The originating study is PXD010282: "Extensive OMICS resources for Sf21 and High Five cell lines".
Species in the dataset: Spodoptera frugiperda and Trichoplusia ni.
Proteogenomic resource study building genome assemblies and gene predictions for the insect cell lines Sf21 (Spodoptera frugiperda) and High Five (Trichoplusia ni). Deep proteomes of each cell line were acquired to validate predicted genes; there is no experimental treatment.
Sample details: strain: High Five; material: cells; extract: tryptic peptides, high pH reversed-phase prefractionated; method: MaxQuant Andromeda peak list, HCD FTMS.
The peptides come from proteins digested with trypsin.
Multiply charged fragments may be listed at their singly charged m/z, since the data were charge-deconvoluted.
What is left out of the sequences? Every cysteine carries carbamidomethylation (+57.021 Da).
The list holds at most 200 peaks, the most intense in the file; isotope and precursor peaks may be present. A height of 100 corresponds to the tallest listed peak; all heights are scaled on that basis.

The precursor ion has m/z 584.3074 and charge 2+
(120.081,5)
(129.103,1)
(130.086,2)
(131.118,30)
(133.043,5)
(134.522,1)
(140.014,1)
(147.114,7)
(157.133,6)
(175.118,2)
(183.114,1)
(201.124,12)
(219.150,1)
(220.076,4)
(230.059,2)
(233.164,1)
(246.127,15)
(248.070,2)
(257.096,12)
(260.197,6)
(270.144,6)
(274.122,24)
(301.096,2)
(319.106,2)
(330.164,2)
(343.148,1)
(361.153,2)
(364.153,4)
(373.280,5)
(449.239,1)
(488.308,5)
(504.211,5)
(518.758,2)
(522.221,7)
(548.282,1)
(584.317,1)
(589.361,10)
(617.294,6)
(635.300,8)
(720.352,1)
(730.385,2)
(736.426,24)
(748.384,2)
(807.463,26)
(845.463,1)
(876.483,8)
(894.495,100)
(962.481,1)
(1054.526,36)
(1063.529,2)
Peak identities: y1 +K (147.11); y2 +L (260.20); y3 +L (373.28); y4 +D (488.31); y5 +T (589.36); y6 +F (736.43); y7 +A (807.46); y8 +S (894.50); y9 +C (1054.53); b2 +LC (274.12); b3 +S (361.15); y1-H2O (129.10); y1-NH3 (130.09); y8-H2O (876.48); y9-H2O(2+) (518.76); b3-H2O (343.15); a2 (246.13); internal CS-CO (220.08); internal CS-H2O (230.06); internal CS (248.07); internal CSA-H2O (301.10); internal CSA (319.11); internal TDL (330.16); internal FTD (364.15); imm F (120.08); imm C(cam) (133.04)
Leading candidate: LCSAFTDLLK
Probability correct: 99%
Modifications: only the fixed ones
Molecular formula: C52H86N12O16S
Theoretical neutral mass: 1166.6005 Da
Error: -0.3 ppm
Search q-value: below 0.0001
From protein: Talin-1 isoform X1 (LOC113499982, A0A7E5W6Y1)
Species: Trichoplusia ni
Neutral mass: 1166.600 Da
Order not shown by the fragments: none